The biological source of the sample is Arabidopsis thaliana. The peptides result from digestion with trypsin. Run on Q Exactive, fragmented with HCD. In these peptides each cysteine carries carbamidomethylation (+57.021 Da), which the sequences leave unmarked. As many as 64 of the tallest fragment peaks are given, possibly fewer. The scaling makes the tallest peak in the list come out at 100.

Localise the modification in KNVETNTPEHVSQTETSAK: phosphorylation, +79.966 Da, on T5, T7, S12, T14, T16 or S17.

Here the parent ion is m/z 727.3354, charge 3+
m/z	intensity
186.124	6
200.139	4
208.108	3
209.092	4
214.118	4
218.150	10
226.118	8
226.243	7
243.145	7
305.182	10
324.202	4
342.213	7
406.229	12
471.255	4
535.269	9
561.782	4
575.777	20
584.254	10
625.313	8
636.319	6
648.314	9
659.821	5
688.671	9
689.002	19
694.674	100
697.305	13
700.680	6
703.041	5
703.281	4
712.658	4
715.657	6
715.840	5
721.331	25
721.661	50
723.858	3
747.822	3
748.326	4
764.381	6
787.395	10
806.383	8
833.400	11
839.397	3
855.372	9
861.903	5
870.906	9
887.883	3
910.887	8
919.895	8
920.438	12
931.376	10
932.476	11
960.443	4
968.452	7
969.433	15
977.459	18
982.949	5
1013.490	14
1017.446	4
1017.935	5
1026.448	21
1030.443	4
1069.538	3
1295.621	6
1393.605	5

Site assignment: S12 (KNVETNTPEHVS(+79.97)QTETSAK). A fit to y6 at 636.319 and y7 at 764.381 is obtained with S12 and not with T14. Take y4 at 406.229, y6 at 636.319 and y7 at 764.381: this evidence fits S12 and not T16. Judged by b10²⁺ at 575.777, y12²⁺ at 697.305 and b9 at 1013.490, the fit is to S12 and not to T7.

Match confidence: 0.99
Ions assigned: precursor-H3PO4³⁺ at 694.674, precursor-NH3³⁺ at 721.661, precursor-H2O³⁺ at 721.331, y18²⁺ at 1026.448, b10²⁺ at 575.777, y18-H3PO4²⁺ at 977.459, y17²⁺ at 969.433, b9 at 1013.490, y12²⁺ at 697.305, y4 at 406.229, y17-H3PO4²⁺ at 920.438, y8-H3PO4 at 833.400, y9-H3PO4 at 932.476, y10²⁺ at 584.254, y8 at 931.376, y2 at 218.150, y3 at 305.182, b7 at 787.395, y5 at 535.269, y15²⁺ at 855.372, y12-H3PO4²⁺ at 648.314, y16-H3PO4²⁺ at 870.906, b11²⁺ at 625.313, y16-H2O²⁺ at 910.887, b2-NH3 at 226.118, y15-H3PO4²⁺ at 806.383, y16²⁺ at 919.895, b2 at 243.145, b18-H3PO4²⁺ at 968.452, b3 at 342.213, y12-H3PO4 at 1295.621, y7 at 764.381, y6 at 636.319, internal NV-CO at 186.124, y12 at 1393.605, y18-NH3²⁺ at 1017.935, b12-H3PO4²⁺ at 659.821, y9 at 1030.443, b3-H2O at 324.202, y13²⁺ isotope at 748.326, y2-H2O at 200.139, b18²⁺ at 1017.446, internal NV at 214.118, b4 at 471.255, b13-H3PO4²⁺ at 723.858, b15²⁺ at 887.883, y13²⁺ at 747.822